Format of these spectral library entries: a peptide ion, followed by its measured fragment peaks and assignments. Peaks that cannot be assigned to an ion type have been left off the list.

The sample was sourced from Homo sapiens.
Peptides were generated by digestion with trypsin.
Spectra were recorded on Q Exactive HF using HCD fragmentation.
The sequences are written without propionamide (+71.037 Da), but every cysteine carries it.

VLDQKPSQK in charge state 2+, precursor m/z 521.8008
#1 (84.045 12) = immonium Q-17
#2 (84.081 49) = immonium K-17
#3 (86.097 57) = immonium L/I
#4 (101.072 19) = immonium Q
#5 (129.102 79) = y1-18
#6 (130.087 19) = y1-17
#7 (147.113 32) = y1
#8 (185.165 100) = a2
#9 (213.160 35) = b2
#10 (257.161 8) = y2-18
#11 (258.144 10) = y2-17
#12 (275.172 12) = y2
#13 (328.188 10) = b3
#14 (349.697 10) = y6-17^2
#15 (358.208 9) = y6^2
#16 (415.722 22) = y7^2
#17 (441.243 8) = y4-18
#18 (459.259 65) = y4
#19 (472.267 51) = y8^2
#20 (587.354 19) = y5
#21 (698.384 12) = y6-17
#22 (715.409 15) = y6
#23 (830.436 71) = y7
#24 (943.522 11) = y8
Confidence: 0.99

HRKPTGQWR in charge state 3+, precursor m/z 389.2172
#1 (84.045 35) = immonium Q-17
#2 (84.081 100) = immonium K-17
#3 (101.071 32) = immonium Q
#4 (110.071 87) = immonium H
#5 (158.092 9) = y1-17
#6 (175.119 59) = y1
#7 (211.636 15) = b3^2
#8 (361.199 10) = y2
#9 (372.695 11) = y6^2
#10 (383.213 53) = precursor-18^3
#11 (383.542 56) = precursor-17^3
#12 (514.793 22) = y8^2
#13 (546.282 36) = y4
#14 (647.330 17) = y5
#15 (744.372 11) = y6
Confidence: 0.99

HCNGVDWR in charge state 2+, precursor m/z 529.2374
#1 (110.072 100) = immonium H
#2 (112.087 8) = immonium R-17
#3 (158.093 8) = y1-17
#4 (175.119 76) = y1
#5 (284.120 11) = a2
#6 (312.112 18) = b2
#7 (361.199 70) = y2
#8 (632.321 7) = y5
#9 (697.271 14) = b6
#10 (746.359 17) = y6
#11 (920.399 30) = y7
Confidence: 0.99

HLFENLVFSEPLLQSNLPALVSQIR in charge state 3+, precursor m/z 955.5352
#1 (211.144 9) = int PL
#2 (223.155 4) = a2
#3 (251.149 6) = b2
#4 (282.183 4) = int LPA
#5 (288.204 3) = y2
#6 (324.231 4) = int PLL
#7 (442.273 5) = y8^2
#8 (452.284 4) = int PLLQ
#9 (503.296 14) = y4
#10 (527.257 4) = b4
#11 (599.801 3) = b10-18^2
#12 (602.358 9) = y5
#13 (641.304 4) = b5
#14 (715.445 6) = y6
#15 (754.388 13) = b6
#16 (786.476 4) = y7
#17 (853.456 27) = b7
#18 (883.537 100) = y8
#19 (991.523 8) = b17^2
#20 (996.624 11) = y9
#21 (1000.529 13) = b8
#22 (1069.539 4) = b9-18
#23 (1087.548 6) = b9
#24 (1110.667 12) = y10
#25 (1180.662 5) = y11-17
#26 (1197.699 25) = y11
#27 (1216.603 27) = b10
#28 (1308.729 6) = y12-17
#29 (1325.762 19) = y12
#30 (1426.740 11) = b12
#31 (1438.829 5) = y13
#32 (1539.825 5) = b13
#33 (1540.817 9) = b13 M+1
#34 (1650.881 5) = b14-17
Confidence: 0.99

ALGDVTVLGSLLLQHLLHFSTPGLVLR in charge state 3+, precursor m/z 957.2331
#1 (201.123 6) = int VT
#2 (242.149 5) = b3
#3 (272.123 5) = int GDV
#4 (286.140 12) = int LGD
#5 (343.162 10) = int STPG
#6 (357.176 31) = b4
#7 (371.229 5) = int TVLG
#8 (373.170 5) = int GDVT
#9 (428.250 12) = a5
#10 (456.247 13) = b5
#11 (539.282 19) = b6-18
#12 (557.293 10) = b6
#13 (638.349 20) = b7-18
#14 (654.431 22) = y6
#15 (656.359 12) = b7
#16 (745.436 10) = y13^2
#17 (751.431 4) = b8-18
#18 (755.473 6) = y7
#19 (800.949 6) = y14-17^2
#20 (809.462 7) = y14^2
#21 (842.510 23) = y8
#22 (866.006 15) = y15^2
#23 (922.550 14) = y16^2
#24 (979.095 9) = y17^2
#25 (979.594 13) = y17^2 M+1
#26 (989.579 30) = y9
#27 (1022.608 19) = y18^2
#28 (1042.107 4) = y19-18^2
#29 (1051.118 100) = y19^2
#30 (1099.150 8) = y20-17^2
#31 (1107.664 80) = y20^2
#32 (1126.639 43) = y10
#33 (1157.205 32) = y21^2
#34 (1198.724 4) = y22-18^2
#35 (1199.212 7) = y22-17^2
#36 (1207.728 56) = y22^2
#37 (1208.221 90) = y22^2 M+1
#38 (1239.724 33) = y11
#39 (1257.257 9) = y23^2
#40 (1343.283 16) = y25^2
#41 (1352.807 21) = y12
#42 (1489.868 22) = y13
#43 (1617.934 13) = y14
Confidence: 0.99